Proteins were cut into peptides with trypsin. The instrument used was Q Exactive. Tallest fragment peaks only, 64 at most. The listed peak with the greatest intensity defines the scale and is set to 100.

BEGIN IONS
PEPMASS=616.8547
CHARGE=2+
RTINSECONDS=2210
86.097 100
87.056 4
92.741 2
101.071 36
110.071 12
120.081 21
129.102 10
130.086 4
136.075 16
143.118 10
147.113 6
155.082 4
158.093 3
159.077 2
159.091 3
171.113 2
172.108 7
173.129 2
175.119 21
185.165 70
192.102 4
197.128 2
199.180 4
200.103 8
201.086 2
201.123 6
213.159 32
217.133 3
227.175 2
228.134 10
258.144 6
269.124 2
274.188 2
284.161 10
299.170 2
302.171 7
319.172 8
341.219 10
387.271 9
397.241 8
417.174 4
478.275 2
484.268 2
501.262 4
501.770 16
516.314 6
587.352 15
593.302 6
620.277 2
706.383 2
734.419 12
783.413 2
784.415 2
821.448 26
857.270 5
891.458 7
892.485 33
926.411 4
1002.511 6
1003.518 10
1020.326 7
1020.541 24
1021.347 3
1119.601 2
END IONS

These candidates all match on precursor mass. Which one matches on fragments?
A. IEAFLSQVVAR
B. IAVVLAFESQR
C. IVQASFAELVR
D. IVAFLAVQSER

C
Count the b and y ions that match: 2 for A, 2 for B, 12 for C and 4 for D.

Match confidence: 99%
Annotation: L/I immonium (86.097) | Q immonium (101.071) | F immonium (120.081) | y1-NH3 (158.093) | AS internal (159.077) | QA-CO internal (172.108) | y1 (175.119) | a2 (185.165) | QA internal (200.103) | AE internal (201.086) | b2 (213.159) | VQ internal (228.134) | y2 (274.188) | VQA internal (299.170) | b3 (341.219) | y3 (387.271) | y9-H2O 2+ (501.770) | y4 (516.314) | y5 (587.352) | y6 (734.419) | y7 (821.448) | y8 (892.485) | y9-NH3 (1003.518) | y9 (1020.541) | y10 (1119.601)